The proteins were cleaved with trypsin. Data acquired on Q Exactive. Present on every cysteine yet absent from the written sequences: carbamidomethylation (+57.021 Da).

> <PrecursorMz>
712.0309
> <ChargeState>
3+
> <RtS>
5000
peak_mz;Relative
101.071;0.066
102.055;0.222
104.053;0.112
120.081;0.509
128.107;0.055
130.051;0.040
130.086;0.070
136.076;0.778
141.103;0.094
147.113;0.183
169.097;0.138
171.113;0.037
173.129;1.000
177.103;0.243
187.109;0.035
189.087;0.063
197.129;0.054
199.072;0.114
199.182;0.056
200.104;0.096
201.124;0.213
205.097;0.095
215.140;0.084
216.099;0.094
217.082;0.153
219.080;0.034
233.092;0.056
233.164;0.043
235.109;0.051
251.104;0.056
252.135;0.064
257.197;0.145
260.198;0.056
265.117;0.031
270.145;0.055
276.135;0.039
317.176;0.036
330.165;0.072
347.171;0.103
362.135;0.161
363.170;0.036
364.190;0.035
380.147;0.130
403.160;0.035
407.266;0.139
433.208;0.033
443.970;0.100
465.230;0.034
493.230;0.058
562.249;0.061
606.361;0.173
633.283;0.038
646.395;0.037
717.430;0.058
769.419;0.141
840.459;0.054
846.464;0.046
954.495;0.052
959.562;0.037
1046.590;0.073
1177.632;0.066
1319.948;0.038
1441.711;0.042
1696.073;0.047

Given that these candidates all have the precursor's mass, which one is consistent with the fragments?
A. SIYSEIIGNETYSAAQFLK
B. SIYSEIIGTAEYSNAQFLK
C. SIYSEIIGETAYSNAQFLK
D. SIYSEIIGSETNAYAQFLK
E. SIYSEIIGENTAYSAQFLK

Choose D, SIYSEIIGSETNAYAQFLK. Matched b and y fragment ions: 7 for A, 7 for B, 7 for C, 10 for D and 7 for E.

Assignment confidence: 0.99
Peaks accounted for:
- a_2, 173.129
- imm(Y), 136.076
- imm(F), 120.081
- imm(E), 102.055
- b_2, 201.124
- y_1, 147.113
- y_5, 606.361
- YSE-H2O internal, 362.135
- SE internal, 217.082
- y_6, 769.419
- y_3, 407.266
- YSE internal, 380.147
- SE-H2O internal, 199.072
- AQF internal, 347.171
- AQ internal, 200.104
- TN internal, 216.099
- SEI internal, 330.165
- y_1-NH3, 130.086
- imm(Q), 101.071
- SE-CO internal, 189.087
- b_5-H2O, 562.249
- IYSE internal, 493.230
- YS internal, 251.104
- y_2, 260.198
- YS-H2O internal, 233.092
- y_7, 840.459
- y_8, 954.495
- AY internal, 235.109
- y_13, 1441.711
- QF internal, 276.135
- IG internal, 171.113
- b_3, 364.190
- b_4-H2O, 433.208